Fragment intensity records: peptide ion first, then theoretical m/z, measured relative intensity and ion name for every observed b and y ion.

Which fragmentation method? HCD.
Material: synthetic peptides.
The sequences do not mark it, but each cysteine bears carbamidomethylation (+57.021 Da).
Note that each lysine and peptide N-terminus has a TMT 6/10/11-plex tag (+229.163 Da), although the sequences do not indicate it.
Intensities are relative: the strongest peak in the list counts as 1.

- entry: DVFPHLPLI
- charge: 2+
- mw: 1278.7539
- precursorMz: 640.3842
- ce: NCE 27
342.24 → 1.000 y3
413.23 → 0.680 b5^2
938.53 → 0.570 b6
469.77 → 0.560 b6^2
574.84 → 0.310 b8^2
825.45 → 0.190 b5
591.33 → 0.140 b3
455.32 → 0.110 y4
518.29 → 0.090 b7^2
245.19 → 0.040 y2
345.20 → 0.020 b1
444.27 → 0.020 b2
688.39 → 0.020 b4
689.43 → 0.020 y6

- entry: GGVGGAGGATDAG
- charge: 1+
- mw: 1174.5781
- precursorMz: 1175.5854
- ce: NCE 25
1029.52 → 1.000 b11
813.44 → 0.270 b9
1100.55 → 0.270 b12
628.36 → 0.260 b6
443.28 → 0.210 b3
914.49 → 0.190 b10
685.38 → 0.120 b7
500.30 → 0.110 b4
742.40 → 0.110 b8
557.32 → 0.090 b5
733.31 → 0.050 y10
889.40 → 0.050 y12
344.21 → 0.030 b2
287.19 → 0.020 b1
676.29 → 0.010 y9
832.38 → 0.010 y11

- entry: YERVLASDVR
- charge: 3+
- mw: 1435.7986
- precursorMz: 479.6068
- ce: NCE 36
274.19 → 1.000 y2
582.32 → 0.500 b8^2
175.12 → 0.140 y1
339.69 → 0.080 b3^2
547.28 → 0.030 y5
393.23 → 0.020 b1
522.28 → 0.020 b2
524.80 → 0.020 b7^2
660.37 → 0.020 y6
389.23 → 0.010 b4^2
445.77 → 0.010 b5^2
458.27 → 0.010 y8^2
476.25 → 0.010 y4
481.29 → 0.010 b6^2